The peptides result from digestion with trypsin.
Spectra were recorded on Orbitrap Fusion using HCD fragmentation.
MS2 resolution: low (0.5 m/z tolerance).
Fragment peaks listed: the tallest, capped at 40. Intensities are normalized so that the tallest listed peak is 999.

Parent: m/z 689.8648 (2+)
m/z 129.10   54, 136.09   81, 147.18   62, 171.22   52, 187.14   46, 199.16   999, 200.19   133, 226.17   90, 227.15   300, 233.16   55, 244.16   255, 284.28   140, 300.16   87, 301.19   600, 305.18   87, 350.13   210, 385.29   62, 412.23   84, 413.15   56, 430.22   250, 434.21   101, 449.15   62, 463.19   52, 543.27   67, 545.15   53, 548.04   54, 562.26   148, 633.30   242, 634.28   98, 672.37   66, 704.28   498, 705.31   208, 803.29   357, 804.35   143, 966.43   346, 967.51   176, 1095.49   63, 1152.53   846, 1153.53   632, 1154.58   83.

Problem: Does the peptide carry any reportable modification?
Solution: No, there is none to report.

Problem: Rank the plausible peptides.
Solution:
- LIGEYVAAQESAK, near certain

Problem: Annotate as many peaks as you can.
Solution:
- 147.18: y1
- 305.18: y3
- 434.21: y4
- 562.26: y5
- 633.30: y6
- 704.28: y7
- 803.29: y8
- 966.43: y9
- 1095.49: y10
- 1152.53: y11
- 227.15: b2
- 284.28: b3
- 129.10: y1-H2O
- 545.15: y5-NH3
- 199.16: a2
- 385.29: a4
- 136.09: immonium Y
- 634.28: y6 isotope
- 705.31: y7 isotope
- 804.35: y8 isotope
- 967.51: y9 isotope
- 1153.53: y11 isotope

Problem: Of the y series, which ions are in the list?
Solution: y1, y3, y4, y5, y6, y7, y8, y9, y10 and y11.

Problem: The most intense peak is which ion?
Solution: That's a2 at m/z 199.16, in other words the first 2 residues (LI), charge 1+, minus CO.

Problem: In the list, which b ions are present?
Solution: b2 and b3.